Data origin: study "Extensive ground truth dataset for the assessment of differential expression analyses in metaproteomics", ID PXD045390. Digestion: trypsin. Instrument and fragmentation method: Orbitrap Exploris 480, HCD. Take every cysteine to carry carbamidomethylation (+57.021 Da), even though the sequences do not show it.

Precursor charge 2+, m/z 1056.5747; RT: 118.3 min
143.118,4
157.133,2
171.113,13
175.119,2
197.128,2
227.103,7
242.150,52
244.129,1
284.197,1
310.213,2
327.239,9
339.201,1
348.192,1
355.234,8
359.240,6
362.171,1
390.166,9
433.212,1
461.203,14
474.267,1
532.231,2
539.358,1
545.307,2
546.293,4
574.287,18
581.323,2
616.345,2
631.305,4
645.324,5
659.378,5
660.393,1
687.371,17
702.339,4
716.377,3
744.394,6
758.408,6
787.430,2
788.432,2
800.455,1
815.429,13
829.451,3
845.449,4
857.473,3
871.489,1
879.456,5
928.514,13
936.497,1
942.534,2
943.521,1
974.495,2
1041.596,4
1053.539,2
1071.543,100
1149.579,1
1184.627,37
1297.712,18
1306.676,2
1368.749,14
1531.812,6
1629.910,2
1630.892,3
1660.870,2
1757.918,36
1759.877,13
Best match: AVALPEYAILPEGTAAADALR (almost certain, 99%)
Modified residues: none
Chemical formula: C95H154N24O30
Precursor mass error: +4.1 ppm
Explained intensity: 84%
Bonds covered: 16 of 20
Measured neutral mass: 2111.135 Da
Order not shown by the fragments: A1-V2, P5-E6, T14-A15, A19-L20
Annotation:
175.119: y1
359.240: y3
474.267: y4
545.307: y5
616.345: y6
788.432: y8
845.449: y9
974.495: y10
1071.543: y11
1184.627: y12
1297.712: y13
1368.749: y14
1531.812: y15
1757.918: y17
879.456: y17(2+)
171.113: b2
242.150: b3
355.234: b4
744.394: b7
815.429: b8
928.514: b9
1041.596: b10
1053.539: y11-H2O
143.118: a2
327.239: a4
787.430: a8
227.103: internal PE
244.129: internal TAA
284.197: internal VAL
348.192: internal YAI
390.166: internal PEY
461.203: internal PEYA
574.287: internal PEYAI
687.371: internal PEYAIL